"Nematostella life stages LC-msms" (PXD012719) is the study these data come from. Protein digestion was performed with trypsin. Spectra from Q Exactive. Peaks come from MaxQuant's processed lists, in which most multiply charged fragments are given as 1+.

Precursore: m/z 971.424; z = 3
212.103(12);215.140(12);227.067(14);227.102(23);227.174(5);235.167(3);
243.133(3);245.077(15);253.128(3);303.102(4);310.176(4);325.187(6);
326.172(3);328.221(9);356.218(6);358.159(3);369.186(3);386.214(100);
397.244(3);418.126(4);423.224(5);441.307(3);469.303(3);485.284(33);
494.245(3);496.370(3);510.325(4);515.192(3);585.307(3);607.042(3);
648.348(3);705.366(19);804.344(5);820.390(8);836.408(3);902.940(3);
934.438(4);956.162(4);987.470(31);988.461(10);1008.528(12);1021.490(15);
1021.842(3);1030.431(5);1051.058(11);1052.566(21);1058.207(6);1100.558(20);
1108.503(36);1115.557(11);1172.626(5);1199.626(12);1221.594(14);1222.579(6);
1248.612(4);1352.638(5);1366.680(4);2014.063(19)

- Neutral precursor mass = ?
  A neutral mass of 2911.250 Da follows from (m/z − 1.00728) × 3.

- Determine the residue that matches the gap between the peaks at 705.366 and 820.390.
  The residue mass of aspartate (D) is 115.027, which matches the gap of 115.024.

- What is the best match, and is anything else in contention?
  #1 (ac)-MEDPEPVESFEDLMLSSNDGYVPNR (confidence 99%)

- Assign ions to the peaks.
    386.214 y_3
  1108.503 y_10
  485.284 y_4
  227.102 internal PE
  705.366 y_6
  245.077 internal ED
  1021.490 y_9
  1221.594 y_11
  227.067 internal ED-H2O
  212.103 internal PN
  820.390 y_7
  1352.638 y_12
  423.224 internal PEPV
  934.438 y_8
  303.102 b_2
  418.126 b_3
  326.172 internal EPV
  369.186 y_3-NH3
  358.159 internal EDL
  648.348 y_5

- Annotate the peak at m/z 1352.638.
  m/z 1352.638 is identified as y_12, representing the last 12 residues (MLSSNDGYVPNR), charge 1+.

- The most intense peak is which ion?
  That's y_3 at m/z 386.214, in other words the last 3 residues (PNR), charge 1+.

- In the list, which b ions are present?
  b2 and b3.